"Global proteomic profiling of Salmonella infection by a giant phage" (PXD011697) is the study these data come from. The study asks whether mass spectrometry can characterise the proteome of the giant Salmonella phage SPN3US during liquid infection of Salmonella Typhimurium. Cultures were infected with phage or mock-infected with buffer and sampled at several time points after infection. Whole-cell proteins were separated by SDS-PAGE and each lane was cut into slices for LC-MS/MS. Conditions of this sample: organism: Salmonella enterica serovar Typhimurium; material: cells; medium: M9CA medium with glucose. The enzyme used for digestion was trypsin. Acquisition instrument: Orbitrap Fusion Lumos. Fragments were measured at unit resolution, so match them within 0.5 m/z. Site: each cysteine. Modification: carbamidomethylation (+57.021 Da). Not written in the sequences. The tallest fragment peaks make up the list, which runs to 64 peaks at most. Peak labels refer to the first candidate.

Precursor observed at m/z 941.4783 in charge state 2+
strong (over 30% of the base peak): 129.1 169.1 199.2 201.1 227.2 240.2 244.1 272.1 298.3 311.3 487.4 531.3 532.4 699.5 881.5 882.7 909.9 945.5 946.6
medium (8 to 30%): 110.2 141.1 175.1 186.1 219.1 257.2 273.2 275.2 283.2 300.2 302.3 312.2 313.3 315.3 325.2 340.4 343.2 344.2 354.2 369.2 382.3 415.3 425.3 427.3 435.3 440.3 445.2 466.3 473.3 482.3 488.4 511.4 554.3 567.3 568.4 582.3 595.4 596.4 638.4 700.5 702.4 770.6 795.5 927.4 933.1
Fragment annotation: 531.3 = y4, 945.5 = y8, 770.6 = y16^2+, 201.1 = b2, 272.1 = b3, 343.2 = b4, 440.3 = b5, 582.3 = b7, 129.1 = y1-18, 927.4 = y8-18, 325.2 = b4-18, 554.3 = a7, 244.1 = y2 or a3
Sequence: AEAAPAAAGGGIPGM(+15.99)LPW(+3.99)PK (prob. 40%)
Observed mass: 1880.942 Da